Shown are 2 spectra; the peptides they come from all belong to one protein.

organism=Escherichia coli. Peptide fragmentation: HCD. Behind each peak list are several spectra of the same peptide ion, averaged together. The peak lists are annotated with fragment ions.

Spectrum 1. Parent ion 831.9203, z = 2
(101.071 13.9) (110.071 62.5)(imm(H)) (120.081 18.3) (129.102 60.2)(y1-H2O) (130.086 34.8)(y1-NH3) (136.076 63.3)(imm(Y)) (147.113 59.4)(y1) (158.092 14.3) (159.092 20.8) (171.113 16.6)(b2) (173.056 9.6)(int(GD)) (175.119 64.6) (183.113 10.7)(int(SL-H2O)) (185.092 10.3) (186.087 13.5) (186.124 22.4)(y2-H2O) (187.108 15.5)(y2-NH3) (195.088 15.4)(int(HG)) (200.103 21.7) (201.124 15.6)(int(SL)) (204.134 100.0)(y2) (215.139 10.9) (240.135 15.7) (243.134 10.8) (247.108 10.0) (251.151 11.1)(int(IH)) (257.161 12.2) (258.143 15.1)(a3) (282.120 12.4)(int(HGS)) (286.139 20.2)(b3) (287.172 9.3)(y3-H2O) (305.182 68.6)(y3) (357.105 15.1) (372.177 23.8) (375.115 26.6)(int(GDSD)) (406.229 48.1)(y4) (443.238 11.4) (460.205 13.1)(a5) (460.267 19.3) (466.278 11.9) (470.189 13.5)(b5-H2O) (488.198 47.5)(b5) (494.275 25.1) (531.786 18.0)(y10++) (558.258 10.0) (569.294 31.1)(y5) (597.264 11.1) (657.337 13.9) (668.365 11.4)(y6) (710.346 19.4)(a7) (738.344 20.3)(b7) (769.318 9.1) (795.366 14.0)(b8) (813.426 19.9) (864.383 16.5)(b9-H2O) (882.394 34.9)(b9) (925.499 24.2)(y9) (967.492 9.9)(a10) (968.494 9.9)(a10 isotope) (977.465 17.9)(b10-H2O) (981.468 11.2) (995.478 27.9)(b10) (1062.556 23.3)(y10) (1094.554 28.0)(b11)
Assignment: IGDSDIHGSLVYTTGK, probability 0.99

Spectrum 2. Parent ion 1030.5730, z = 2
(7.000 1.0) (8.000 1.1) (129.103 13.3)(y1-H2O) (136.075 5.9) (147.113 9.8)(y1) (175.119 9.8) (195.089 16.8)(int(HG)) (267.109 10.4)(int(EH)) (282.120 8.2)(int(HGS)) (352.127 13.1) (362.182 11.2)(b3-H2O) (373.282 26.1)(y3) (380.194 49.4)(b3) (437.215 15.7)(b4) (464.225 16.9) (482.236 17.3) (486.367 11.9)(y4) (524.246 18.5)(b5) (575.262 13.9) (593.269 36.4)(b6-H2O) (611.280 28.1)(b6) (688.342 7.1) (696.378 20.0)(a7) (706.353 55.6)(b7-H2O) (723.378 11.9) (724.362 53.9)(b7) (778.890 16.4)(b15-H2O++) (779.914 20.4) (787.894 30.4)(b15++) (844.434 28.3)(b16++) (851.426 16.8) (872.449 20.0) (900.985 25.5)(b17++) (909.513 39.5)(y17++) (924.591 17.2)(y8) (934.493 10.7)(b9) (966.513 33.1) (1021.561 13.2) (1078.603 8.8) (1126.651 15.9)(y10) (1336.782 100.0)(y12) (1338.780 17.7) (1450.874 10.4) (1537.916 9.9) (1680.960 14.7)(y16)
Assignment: IEHGSSLPISDLSTHIILK, probability 0.99

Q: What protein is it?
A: AsmA family protein YhjG (yhjG, P37645).

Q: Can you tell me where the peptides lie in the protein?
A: IGDSDIHGSLVYTTGK (332-347), IEHGSSLPISDLSTHIILK (424-442).

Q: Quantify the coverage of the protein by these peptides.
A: 5%, that is 35 of 686 residues.